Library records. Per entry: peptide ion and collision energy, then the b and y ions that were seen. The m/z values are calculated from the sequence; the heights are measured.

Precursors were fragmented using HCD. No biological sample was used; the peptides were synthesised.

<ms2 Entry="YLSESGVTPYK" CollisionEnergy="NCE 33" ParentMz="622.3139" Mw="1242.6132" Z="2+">
<mz_values>147.113 277.155 310.176 364.187 407.229 508.277 607.345 664.366 751.398 880.441 967.473 1080.557</mz_values>
<intensity_values>70 290 60 50 599 220 20 120 270 110 999 100</intensity_values>
<annotation>"y1" "b2" "y2" "b3" "y3" "y4" "y5" "y6" "y7" "y8" "y9" "y10"</annotation>
</ms2>

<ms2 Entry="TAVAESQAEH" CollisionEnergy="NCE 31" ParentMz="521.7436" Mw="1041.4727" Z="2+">
<mz_values>156.077 173.092 272.160 285.119 343.198 350.648 356.156 386.167 435.701 472.240 484.215 571.247 700.290 771.327 870.395 941.432</mz_values>
<intensity_values>180 819 300 80 50 20 110 20 90 20 40 260 410 999 420 30</intensity_values>
<annotation>"y1" "b2" "b3" "y2" "b4" "y6 2+" "y3" "y7 2+" "y8 2+" "b5" "y4" "y5" "y6" "y7" "y8" "y9"</annotation>
</ms2>

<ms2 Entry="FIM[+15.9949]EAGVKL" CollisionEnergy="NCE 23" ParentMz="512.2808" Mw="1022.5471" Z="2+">
<mz_values>132.102 260.197 261.160 359.265 382.205 408.195 416.287 438.747 446.733 487.324 537.238 608.275 616.366 665.296 763.402 876.486 892.460</mz_values>
<intensity_values>40 240 340 10 120 130 100 140 70 80 50 50 190 70 999 70 20</intensity_values>
<annotation>"y1" "y2" "b2" "y3" "y7 2+" "b3" "y4" "y8 2+" "b8 2+" "y5" "b4" "b5" "y6" "b6" "y7" "y8" "b8"</annotation>
</ms2>